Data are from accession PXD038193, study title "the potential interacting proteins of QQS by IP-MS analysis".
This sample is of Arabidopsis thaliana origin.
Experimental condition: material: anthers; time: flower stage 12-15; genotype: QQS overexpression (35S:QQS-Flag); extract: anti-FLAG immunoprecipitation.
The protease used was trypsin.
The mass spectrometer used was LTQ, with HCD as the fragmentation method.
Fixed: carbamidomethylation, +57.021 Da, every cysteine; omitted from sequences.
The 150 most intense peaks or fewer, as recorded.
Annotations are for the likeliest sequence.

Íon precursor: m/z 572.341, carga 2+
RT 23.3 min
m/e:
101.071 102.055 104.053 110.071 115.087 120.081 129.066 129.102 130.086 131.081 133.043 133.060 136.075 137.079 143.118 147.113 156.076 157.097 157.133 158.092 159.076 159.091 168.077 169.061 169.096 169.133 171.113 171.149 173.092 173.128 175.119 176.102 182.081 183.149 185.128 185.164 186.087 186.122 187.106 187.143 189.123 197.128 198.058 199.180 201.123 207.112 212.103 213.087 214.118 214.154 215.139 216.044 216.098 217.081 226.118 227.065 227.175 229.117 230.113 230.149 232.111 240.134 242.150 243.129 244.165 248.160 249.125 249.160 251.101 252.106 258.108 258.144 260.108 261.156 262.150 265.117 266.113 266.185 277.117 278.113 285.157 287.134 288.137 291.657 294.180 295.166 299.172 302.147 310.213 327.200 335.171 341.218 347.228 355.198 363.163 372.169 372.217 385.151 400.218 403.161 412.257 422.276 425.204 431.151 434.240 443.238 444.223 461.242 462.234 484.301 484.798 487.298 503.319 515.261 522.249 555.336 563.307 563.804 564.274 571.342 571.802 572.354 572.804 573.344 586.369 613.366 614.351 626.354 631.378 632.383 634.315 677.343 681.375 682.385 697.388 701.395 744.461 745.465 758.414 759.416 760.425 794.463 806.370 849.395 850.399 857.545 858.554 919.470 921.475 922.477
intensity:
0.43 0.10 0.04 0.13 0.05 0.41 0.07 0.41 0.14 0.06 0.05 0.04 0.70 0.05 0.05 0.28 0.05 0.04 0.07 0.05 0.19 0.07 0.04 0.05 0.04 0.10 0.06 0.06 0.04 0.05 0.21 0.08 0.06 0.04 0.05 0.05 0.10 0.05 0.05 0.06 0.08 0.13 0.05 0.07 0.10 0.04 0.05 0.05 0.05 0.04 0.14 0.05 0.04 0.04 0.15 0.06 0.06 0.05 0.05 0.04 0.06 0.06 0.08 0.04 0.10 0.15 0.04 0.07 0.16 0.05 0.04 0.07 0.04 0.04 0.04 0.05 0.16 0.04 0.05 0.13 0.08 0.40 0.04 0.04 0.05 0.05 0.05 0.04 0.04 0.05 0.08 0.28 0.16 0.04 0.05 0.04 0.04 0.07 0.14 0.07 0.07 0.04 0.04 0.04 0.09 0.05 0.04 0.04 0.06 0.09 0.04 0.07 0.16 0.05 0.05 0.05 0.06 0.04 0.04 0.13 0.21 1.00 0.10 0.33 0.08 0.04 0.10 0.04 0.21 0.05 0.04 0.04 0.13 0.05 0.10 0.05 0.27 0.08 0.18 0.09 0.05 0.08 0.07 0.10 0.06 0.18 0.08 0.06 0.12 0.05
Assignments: 147.113 y1, 248.160 y2, 347.228 y3, 503.319 y5, 631.378 y6, 744.461 y7, 857.545 y8, 159.076 b2, 287.134 b3, 400.218 b4, 129.102 y1-H2O, 130.086 y1-NH3, 230.149 y2-H2O, 613.366 y6-H2O, 614.351 y6-NH3, 484.301 y9-H2O++, 131.081 a2, 285.157 QGV internal, 299.172 GQL internal, 412.257 GQLI internal, 101.071 immonium Q, 288.137 b3 isotope, 484.798 y9-H2O++ isotope, 632.383 y6 isotope, 745.465 y7 isotope, 858.554 y8 isotope
Candidate peptides:
- TGQLIQGVVTK (very strong, 99%)
Monoisotopic mass: 1142.6659 Da
Bond coverage: 8 of 10
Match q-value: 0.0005
Probable co-eluting peptide: CVKPPVIYGDVSRPK (3+), giving 244.165 y2, 487.298 y4, 586.369 y5, 681.375 b6, 701.395 y6, 758.414 y7, 794.463 b7, 921.475 y8